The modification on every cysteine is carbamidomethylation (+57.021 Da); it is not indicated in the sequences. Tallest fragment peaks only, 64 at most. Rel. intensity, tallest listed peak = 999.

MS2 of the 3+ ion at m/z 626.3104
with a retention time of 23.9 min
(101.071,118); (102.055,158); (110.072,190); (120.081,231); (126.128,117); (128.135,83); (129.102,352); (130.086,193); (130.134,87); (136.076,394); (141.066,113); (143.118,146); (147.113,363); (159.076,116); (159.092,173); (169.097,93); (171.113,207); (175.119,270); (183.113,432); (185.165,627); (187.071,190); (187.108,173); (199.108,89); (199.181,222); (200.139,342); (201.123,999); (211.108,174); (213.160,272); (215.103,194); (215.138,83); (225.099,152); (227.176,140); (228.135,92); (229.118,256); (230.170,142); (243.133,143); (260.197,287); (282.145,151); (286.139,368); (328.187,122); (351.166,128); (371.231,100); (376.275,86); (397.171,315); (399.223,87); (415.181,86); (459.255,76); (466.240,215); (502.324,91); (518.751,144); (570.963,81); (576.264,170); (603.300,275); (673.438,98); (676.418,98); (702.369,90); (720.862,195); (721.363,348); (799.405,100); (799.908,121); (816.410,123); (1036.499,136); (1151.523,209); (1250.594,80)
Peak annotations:
175.119  y1
466.240  y4
603.300  y5
702.369  y6
816.410  y7
1036.499  y9
518.751  y9^2
1151.523  y10
576.264  y10^2
1250.594  y11
229.118  b2
415.181  b4
211.108  b2-18
282.145  b3-18
397.171  b4-18
102.055  a1
201.123  a2
286.139  internal-VAD
328.187  internal-DVL
399.223  internal-ADVL
110.072  Imm-H
136.076  Imm-Y
Proposed peptide: EVADVLVDGYNVHYGAR - firm, 99%
Mods: none | Elemental formula: C83H125N23O27 | Monoisotopic mass: 1875.9115 Da | Share of listed intensity explained: 40% | Backbone bonds with an ion: 10 of 16 | Species: Homo sapiens | Measured neutral mass: 1875.909 Da | Stretches of unproven order: E1-V2, A3-D4, V5-L6, G9-Y10, Y14-A16

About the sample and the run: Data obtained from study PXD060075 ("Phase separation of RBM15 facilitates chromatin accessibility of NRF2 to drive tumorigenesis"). The specimen is from Homo sapiens. Cleaved with trypsin. These are HCD spectra acquired on Q Exactive.